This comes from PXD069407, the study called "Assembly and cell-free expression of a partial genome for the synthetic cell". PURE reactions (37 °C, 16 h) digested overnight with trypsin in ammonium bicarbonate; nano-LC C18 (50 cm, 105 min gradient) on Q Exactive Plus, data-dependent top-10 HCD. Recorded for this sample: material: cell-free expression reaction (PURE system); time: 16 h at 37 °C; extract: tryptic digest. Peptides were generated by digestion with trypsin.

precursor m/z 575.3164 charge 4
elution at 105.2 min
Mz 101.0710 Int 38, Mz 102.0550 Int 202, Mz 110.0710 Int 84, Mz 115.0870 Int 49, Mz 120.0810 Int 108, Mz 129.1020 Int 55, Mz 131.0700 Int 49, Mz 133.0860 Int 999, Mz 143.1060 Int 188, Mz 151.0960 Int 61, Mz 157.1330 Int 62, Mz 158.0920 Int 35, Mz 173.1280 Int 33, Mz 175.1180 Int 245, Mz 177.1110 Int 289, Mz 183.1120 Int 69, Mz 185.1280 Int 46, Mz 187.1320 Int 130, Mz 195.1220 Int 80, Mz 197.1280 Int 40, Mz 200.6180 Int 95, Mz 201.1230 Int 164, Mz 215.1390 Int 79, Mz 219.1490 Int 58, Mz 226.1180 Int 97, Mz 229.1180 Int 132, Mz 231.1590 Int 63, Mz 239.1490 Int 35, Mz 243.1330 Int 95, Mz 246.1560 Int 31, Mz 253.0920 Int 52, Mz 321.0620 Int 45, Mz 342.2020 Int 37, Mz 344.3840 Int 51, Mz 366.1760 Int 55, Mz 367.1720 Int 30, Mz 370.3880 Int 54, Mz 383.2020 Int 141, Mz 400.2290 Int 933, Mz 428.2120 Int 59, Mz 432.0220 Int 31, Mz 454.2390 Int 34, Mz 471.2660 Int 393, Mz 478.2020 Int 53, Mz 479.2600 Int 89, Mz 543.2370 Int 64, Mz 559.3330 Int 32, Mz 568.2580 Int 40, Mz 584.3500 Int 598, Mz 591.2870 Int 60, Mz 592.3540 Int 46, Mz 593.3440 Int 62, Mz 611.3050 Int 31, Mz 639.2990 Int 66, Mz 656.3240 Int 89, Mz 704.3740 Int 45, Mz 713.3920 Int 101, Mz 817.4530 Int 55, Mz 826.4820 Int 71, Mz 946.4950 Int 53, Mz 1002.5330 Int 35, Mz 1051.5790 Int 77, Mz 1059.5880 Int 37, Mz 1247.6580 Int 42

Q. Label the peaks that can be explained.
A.
- y1, 175.1180
- y3, 400.2290
- y3(2+), 200.6180
- y4, 471.2660
- y5, 584.3500
- y6, 713.3920
- y7, 826.4820
- y9, 1051.5790
- b2, 229.1180
- b3, 342.2020
- b6, 656.3240
- b11, 1247.6580
- y1-17, 158.0920
- y3-17, 383.2020
- y4-17, 454.2390
- b5-17, 568.2580
- b6-17, 639.2990
- a2, 201.1230
- int. AI-28, 157.1330
- int. AI, 185.1280
- int. LE-28, 215.1390
- int. PQ, 226.1180
- int. LE, 243.1330
- int. HD, 253.0920
- int. IHD, 366.1760
- int. LENA, 428.2120
- int. HDPQ, 478.2020
- int. LIHD, 479.2600
- imm(Q), 101.0710
- imm(E), 102.0550
- imm(H), 110.0710

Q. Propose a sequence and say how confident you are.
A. LDLENAILIHDPQLELAPQR, probability 0.99

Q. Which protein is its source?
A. CDP-diacylglycerol--serine O-phosphatidyltransferase PssA (pssA, P23830, Escherichia coli), residues 382 to 401.

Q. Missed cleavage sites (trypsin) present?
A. There are none.